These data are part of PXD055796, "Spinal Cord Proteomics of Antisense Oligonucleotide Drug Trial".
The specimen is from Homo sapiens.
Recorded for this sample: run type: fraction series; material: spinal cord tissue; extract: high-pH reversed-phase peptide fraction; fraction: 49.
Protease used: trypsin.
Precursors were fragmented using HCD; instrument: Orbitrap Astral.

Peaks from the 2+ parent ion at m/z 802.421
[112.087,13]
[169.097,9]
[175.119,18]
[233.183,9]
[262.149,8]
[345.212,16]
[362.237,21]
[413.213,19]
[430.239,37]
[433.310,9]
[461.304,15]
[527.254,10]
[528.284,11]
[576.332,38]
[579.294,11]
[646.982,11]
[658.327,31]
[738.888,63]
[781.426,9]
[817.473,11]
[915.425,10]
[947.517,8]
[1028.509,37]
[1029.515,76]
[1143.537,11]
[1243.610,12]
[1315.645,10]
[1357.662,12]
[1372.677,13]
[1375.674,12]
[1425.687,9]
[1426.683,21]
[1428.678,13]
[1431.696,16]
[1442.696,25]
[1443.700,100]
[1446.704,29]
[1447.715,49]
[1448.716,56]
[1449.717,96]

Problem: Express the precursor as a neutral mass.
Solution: Neutral mass: 1602.827 Da; formula: (m/z − 1.00728) × 2.

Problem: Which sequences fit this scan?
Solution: (tmtpro)-GVDLQENNPASR
Conf.: 0.99

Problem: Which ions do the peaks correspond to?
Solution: 112.087 immonium R-NH3; 175.119 y1+; 262.149 y2+; 362.237 b1+; 413.213 y4-NH3+; 430.239 y4+; 433.310 a2+; 461.304 b2+; 527.254 y5-NH3+; 576.332 b3+; 658.327 y6+; 817.473 b5+; 915.425 y8+; 1028.509 y9+; 1143.537 y10+